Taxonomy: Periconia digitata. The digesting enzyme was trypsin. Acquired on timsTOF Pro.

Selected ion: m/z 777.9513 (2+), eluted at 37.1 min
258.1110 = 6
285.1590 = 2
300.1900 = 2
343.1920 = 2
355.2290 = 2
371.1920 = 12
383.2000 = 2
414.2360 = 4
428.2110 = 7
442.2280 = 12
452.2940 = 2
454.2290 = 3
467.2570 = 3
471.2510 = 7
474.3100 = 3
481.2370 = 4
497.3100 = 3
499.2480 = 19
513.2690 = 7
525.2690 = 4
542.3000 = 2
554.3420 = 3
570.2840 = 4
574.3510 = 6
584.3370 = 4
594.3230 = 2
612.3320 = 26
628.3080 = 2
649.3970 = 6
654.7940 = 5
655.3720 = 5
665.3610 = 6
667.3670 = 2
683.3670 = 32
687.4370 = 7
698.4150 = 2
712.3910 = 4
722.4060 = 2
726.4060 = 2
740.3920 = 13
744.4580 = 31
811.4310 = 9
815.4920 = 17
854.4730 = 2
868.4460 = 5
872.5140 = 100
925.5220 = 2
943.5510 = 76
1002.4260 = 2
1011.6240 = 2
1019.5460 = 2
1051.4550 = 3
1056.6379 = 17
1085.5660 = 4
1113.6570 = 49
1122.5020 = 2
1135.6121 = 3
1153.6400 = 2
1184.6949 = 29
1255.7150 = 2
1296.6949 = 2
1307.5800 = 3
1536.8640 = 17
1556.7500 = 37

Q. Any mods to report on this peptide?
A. Negative.

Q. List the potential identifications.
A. DAALAGLAGAGLTAAALK
Estimated confidence: 0.90

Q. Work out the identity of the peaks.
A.
872.5140 → y10
943.5510 → y11
1113.6570 → y13
683.3670 → b8
744.4580 → y8
1184.6949 → y14
612.3320 → b7
499.2480 → b6
1056.6379 → y12
815.4920 → y9
740.3920 → b9
371.1920 → b4
442.2280 → b5
811.4310 → b10
687.4370 → y7
471.2510 → a6
574.3510 → y6
258.1110 → b3
665.3610 → b8-H2O
649.3970 → y15^2
655.3720 → a8
868.4460 → b11
712.3910 → a9
414.2360 → a5
584.3370 → y14-NH3^2
481.2370 → b6-H2O
1135.6121 → b14-H2O
594.3230 → b7-H2O

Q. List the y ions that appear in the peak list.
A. y6, y7, y8, y9, y10, y11, y12, y13, y14 and y15.

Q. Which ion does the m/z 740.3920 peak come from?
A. The m/z 740.3920 peak is b9, meaning the first 9 residues (DAALAGLAG), charge 1+.

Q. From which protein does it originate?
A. Uncharacterized protein (PDIGIT_LOCUS15512, A0A9W4XZE3), residues 458 to 475.